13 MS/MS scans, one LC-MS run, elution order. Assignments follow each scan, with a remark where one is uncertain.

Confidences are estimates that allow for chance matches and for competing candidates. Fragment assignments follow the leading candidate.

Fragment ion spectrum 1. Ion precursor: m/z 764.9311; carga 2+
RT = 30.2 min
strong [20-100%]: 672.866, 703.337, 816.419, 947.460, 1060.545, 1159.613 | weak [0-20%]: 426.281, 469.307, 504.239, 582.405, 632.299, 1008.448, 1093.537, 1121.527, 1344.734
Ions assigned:
504.239 → y4
632.299 → y5
672.866 → y11^2
703.337 → y6
816.419 → y7
947.460 → y8
1060.545 → y9
1159.613 → y10
1344.734 → y11
Putative peptide: AIK[Carbamidomethyl]VIMLAQEEAR
Probability: 0.90
Alternative assignments: -
Backbone bonds with an ion: 8 of 12 | Taxon: Arabidopsis thaliana | Neutral mass: 1527.848 Da

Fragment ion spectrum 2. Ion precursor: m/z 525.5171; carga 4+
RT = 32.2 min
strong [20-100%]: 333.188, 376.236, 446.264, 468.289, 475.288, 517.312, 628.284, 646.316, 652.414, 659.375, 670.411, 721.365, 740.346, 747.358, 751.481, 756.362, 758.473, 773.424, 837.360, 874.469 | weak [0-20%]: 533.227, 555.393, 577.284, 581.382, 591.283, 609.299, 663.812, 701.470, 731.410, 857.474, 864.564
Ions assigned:
333.188 → y3
446.264 → y4
517.312 → y5
628.284 → b12^2
659.375 → y7
663.812 → b13^2
747.358 → b15-H2O^2
756.362 → b15^2
773.424 → y8
837.360 → b8
Putative peptide: ALAGQKDEALFSANAAALASR plus an aluminium ion in place of three protons (+23.958 Da), site not determined
Probability: 0.40
Alternative assignments: -
Neutral mass: 2098.039 Da

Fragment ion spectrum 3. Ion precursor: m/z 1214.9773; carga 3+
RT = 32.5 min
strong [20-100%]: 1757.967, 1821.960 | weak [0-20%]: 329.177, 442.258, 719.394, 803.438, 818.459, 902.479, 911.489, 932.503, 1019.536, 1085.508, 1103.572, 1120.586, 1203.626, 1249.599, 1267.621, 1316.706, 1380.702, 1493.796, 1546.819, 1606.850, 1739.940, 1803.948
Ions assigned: none made
Putative peptide: none found
Neutral mass: 3641.910 Da

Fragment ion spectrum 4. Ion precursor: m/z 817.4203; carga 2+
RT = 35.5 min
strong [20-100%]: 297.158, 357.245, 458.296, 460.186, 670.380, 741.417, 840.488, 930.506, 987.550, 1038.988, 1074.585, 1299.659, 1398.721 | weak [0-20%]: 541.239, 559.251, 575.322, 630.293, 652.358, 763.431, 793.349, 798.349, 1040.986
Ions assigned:
458.296 → y4
541.239 → b5-H2O
559.251 → b5
793.349 → b7
840.488 → y7
987.550 → y8
1074.585 → y9
Putative peptide: SDNNKSFEPRPTIK at M+1
Probability: 0.80
Alternative assignments: -
Neutral mass: 1632.826 Da (M+1 peak)

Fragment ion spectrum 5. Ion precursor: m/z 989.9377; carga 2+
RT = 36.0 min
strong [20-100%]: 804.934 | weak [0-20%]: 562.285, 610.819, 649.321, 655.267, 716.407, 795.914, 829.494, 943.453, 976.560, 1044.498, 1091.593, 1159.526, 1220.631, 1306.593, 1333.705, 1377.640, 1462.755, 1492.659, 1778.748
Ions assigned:
562.285 → y6
649.321 → y7
655.267 → b8-H2O
943.453 → y9
1044.498 → y10
1159.526 → y11
1306.593 → y12
1377.640 → y13
1492.659 → y14
1778.748 → y18
Putative peptide: TVGGGDDAFN[Deamidated]TFFSETGAGK
Probability: 0.90
Alternative assignments: -
Backbone bonds with an ion: 9 of 19 | Neutral mass: 1977.861 Da

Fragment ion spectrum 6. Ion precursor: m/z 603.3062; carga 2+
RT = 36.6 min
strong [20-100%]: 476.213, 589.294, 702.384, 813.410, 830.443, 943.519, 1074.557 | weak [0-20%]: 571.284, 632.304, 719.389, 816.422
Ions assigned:
476.213 → y4
571.284 → y5-H2O
589.294 → y5
702.384 → y6
813.410 → y7-NH3
830.443 → y7
943.519 → y8
1074.557 → y9
Putative peptide: MMLQILEDGR
Probability: 0.99
Alternative assignments: -
Backbone bonds with an ion: 6 of 9 | Neutral mass: 1204.598 Da | Cleavage: one end was not made by the enzyme

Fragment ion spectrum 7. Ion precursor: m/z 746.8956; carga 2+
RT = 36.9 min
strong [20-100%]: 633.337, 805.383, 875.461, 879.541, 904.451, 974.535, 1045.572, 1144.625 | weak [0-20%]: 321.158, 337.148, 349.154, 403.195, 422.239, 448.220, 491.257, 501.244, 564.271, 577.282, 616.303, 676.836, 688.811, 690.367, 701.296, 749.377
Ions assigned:
321.158 → a4
349.154 → b4
448.220 → b5
501.244 → b6-H2O
633.337 → y5
875.461 → y7
974.535 → y8
1045.572 → y9
Putative peptide: GSGFVAVEIP[Oxidation]FTPR
Probability: 0.20
Alternative assignments: GSGFVAVEIPFTP[Oxidation]R (confidence 0.20)
Neutral mass: 1491.777 Da

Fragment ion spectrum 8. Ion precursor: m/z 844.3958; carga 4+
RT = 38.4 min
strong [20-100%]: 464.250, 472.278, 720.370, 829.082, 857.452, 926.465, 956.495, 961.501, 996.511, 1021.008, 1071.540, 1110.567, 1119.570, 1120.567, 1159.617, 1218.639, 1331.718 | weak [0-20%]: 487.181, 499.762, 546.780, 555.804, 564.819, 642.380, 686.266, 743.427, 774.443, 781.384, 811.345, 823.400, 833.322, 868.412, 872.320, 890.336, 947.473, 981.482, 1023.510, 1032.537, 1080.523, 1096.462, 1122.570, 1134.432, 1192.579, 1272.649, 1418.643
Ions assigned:
464.250 → y8-H2O^2
472.278 → y4
642.380 → y6
686.266 → b7-H2O
743.427 → y7
829.082 → y22^3
833.322 → b8
872.320 → b9-H2O
890.336 → b9
956.495 → y17^2
1021.008 → y18^2
1032.537 → y9
1071.540 → y19^2
1119.570 → y10
1134.432 → b11
1218.639 → y11
1331.718 → y12
Putative peptide: AESETGEEGPM[Oxidation]VTESDIQHIVSSW[Oxidation]TGIPVEK
Probability: 0.35
Alternative assignments: -
Neutral mass: 3373.554 Da

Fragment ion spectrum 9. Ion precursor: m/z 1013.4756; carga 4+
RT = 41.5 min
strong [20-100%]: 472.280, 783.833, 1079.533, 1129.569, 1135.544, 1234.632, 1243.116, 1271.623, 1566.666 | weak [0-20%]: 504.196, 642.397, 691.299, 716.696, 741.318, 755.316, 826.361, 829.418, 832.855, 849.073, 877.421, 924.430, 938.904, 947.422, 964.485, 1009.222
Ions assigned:
472.280 → y4
755.316 → b14^2
783.833 → b15^2
877.421 → b8
938.904 → b18-NH3^2
947.422 → b18^2
964.485 → y17^2
1009.222 → precursor-NH3^4
1079.533 → y19^2
1135.544 → y10
1234.632 → y11
1243.116 → y22^2
1271.623 → y23^2
1566.666 → b15
Putative peptide: GKEM[Oxidation]SKAESETGEEGPMVTESDIQHIVSSW[Dioxidation]TGIPVEK
Probability: 0.35
Alternative assignments: -
Neutral mass: 4049.873 Da

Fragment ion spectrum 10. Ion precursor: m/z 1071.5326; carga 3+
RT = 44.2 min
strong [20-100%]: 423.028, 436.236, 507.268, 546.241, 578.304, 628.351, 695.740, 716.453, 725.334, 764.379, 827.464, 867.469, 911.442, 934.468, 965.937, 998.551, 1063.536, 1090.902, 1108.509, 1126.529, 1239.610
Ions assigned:
436.236 → y3
507.268 → y4
578.304 → y5
628.351 → b6
725.334 → y6
867.469 → b9-H2O
911.442 → y8
934.468 → y9-CH4SO
998.551 → b10
1108.509 → y10-H2O
1126.529 → y10
1239.610 → y11
Putative peptide: IPGVFNLGSIPTSPSGGNGGYLQSSVM[Oxidation]AANFR at M+1
Probability: 0.60
Alternative assignments: IPGVFNLGSIPTSPSGGN[Deamidated]GGYLQSSVM[Oxidation]AANFR (confidence 0.30)
Neutral mass: 3211.576 Da (M+1 peak)

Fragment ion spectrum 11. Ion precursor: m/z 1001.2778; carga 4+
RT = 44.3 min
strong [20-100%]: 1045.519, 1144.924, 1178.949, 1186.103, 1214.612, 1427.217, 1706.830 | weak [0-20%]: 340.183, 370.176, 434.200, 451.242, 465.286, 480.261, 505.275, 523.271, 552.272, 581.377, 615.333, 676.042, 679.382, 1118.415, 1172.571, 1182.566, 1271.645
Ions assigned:
370.176 → b4
505.275 → y4
523.271 → y10^2
552.272 → b6-H2O
615.333 → y12^2
1045.519 → y10
1144.924 → y33^3
1186.103 → y23^2
1214.612 → y24^2
1706.830 → y16
Putative peptide: GPNTVTPEILKPDVIGPGVNILAGW[Dioxidation]SDAIGPTGLDKDSR
Probability: 0.35
Alternative assignments: -
Neutral mass: 4001.082 Da

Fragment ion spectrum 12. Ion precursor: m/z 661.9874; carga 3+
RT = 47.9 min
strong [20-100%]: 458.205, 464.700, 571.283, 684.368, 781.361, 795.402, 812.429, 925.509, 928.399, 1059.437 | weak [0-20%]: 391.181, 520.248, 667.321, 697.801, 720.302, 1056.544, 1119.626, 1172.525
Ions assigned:
391.181 → b7^2
458.205 → y4
464.700 → b8^2
520.248 → b5
571.283 → y5
667.321 → b6
684.368 → y6
720.302 → PDVFNM[Oxidation] internal
781.361 → b7
795.402 → y7-NH3
812.429 → y7
925.509 → y8
928.399 → b8
1056.544 → y9
1059.437 → b9
1172.525 → b10
Putative peptide: AHPDVFNM[Oxidation]MLQILED[Dehydrated]GR
Probability: 0.55
Alternative assignments: AHPDVFNM[Oxidation]MLQILE[Dehydrated]DGR (confidence 0.35)
Neutral mass: 1982.940 Da

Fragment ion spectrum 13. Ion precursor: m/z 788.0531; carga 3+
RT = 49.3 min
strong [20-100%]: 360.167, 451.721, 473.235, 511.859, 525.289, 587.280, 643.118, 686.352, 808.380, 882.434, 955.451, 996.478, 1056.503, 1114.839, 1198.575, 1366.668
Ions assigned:
587.280 → PDFLN internal
808.380 → y6
882.434 → b7
955.451 → y7
996.478 → b8
1056.503 → y8
1198.575 → y10
1366.668 → y12
Putative peptide: VYFPDFLNPAAATFW[Dioxidation]SNEIK
Probability: 0.35
Alternative assignments: -
Neutral mass: 2361.137 Da

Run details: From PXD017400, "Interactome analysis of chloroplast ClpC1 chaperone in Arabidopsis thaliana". The origin of the sample is Arabidopsis thaliana. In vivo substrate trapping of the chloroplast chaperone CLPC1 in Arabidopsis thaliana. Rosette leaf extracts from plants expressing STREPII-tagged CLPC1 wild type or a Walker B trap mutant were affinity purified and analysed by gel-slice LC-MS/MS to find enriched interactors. Experimental condition: material: rosette leaf, StrepTactin affinity eluate. The peptides come from proteins digested with trypsin. The experiment used Q Exactive as its mass spectrometer.